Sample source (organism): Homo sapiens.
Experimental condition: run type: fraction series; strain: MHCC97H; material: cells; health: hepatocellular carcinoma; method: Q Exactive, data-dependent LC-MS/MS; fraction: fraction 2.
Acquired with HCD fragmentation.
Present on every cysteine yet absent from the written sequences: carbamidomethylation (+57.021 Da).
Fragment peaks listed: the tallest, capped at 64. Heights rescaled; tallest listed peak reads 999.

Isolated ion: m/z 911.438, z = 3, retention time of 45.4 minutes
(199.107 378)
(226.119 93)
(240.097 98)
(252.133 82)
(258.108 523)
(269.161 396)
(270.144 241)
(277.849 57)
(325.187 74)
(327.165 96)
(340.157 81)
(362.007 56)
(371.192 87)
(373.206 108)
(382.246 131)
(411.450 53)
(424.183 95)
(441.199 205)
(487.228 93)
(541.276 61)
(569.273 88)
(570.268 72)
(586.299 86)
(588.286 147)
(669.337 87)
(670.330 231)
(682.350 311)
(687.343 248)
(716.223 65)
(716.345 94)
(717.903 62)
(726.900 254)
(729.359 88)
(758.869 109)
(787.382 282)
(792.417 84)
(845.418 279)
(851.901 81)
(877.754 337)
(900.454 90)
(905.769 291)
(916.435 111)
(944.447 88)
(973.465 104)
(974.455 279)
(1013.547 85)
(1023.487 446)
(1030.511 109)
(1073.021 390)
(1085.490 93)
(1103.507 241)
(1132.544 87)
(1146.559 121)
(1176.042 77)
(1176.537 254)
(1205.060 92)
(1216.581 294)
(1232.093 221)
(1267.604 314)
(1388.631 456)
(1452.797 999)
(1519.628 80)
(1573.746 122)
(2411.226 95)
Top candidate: TPAGNFVTLEEGKGDLEEYGQDLLH
Estimated confidence: firm
Formula: C120H182N30O43
Monoisotopic mass: 2731.2977 Da
Matched intensity: 65%
Bonds covered: 19 of 24
Species: Homo sapiens
Neutral mass: 2731.292 Da
Residues the ladder does not order: T8-L9, G14-D15, G20-D22, L24-H25
What each peak is: y12 (1388.631), y18 2+ (1023.487), y2 (269.161), y19 2+ (1073.021), b2 (199.107), y24 3+ (877.754), y23 2+ (1267.604), y6 (682.350), b12 (1216.581), p-NH3 3+ (905.769), y14 2+ (787.382), y7 (845.418), y8 (974.455), b7 (687.343), y9 (1103.507), b3 (270.144), b7-NH3 (670.330), y22 2+ (1232.093), b6 (588.286), y3 (382.246), y14 (1573.746), y20 2+ (1146.559), y16 2+ (916.435), b10 (1030.511), b15 2+ (758.869), b4 (327.165), b5-NH3 (424.183), int(PAGNF) (487.228), y9-H2O (1085.490), int(PAG) (226.119), b18 2+ (944.447), b7-H2O (669.337), int(PAGNFV) (586.299), b3-H2O (252.133), y15 2+ (851.901), b22 2+ (1176.042), b6-H2O (570.268)
Looks chimeric with: EQIPAGTLLLAVEDPEK, charge 2, m/z 911.99; its peaks: b2 (258.108), b3 (371.192), y3 (373.206), y6 (716.345), y9 (1013.547), y14 (1452.797)